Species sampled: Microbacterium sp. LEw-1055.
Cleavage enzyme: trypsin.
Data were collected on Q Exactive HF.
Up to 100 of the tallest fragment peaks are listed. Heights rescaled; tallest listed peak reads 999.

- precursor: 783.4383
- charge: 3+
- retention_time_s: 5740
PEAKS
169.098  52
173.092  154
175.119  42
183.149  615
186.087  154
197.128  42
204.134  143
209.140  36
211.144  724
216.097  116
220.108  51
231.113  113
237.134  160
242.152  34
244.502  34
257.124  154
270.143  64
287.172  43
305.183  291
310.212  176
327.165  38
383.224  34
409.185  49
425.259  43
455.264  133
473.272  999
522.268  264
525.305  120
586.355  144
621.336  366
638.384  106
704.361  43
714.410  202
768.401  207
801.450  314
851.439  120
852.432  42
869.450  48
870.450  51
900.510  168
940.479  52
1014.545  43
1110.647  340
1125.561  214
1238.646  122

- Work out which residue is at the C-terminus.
  Lysine, symbol K.

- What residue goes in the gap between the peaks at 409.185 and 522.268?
  The step is 113.083; leucine or isoleucine (L/I) has residue mass 113.084 and matches it.

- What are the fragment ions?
  y2 = 204.134 | y3 = 305.183 | y5 = 473.272 | y6 = 586.355 | y8 = 714.410 | y9 = 801.450 | y10 = 900.510 | y12 = 1110.647 | b2 = 237.134 | b4 = 409.185 | b5 = 522.268 | b6 = 621.336 | b7 = 768.401 | b8 = 869.450 | b9 = 940.479 | b11 = 1125.561 | b12 = 1238.646 | y3-H2O = 287.172 | y5-H2O = 455.264 | b8-H2O = 851.439 | a2 = 209.140 | int PA = 169.098 | int TA = 173.092 | int LP-CO = 183.149 | int GQ = 186.087 | int LP = 211.144 | int SGA = 216.097 | int AGQ = 257.124 | int PAT = 270.143 | int PLV = 310.212 | int PATG = 327.165 | int PLVSGA = 525.305 | b8 M+1 = 870.450

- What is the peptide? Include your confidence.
  VHGDLVFTAGQLPLVSGALPATGK
How sure: 0.99
Alternative assignments: none

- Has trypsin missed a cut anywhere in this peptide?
  No, none.

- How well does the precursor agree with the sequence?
  The calculated m/z is 783.4373, so the error is +1.3 ppm.

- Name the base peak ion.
  The peak at m/z 473.272 comes from y5, that is, the last 5 residues (PATGK), charge 1+.

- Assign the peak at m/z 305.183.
  The ion at m/z 305.183 is y3, corresponding to the last 3 residues (TGK), charge 1+.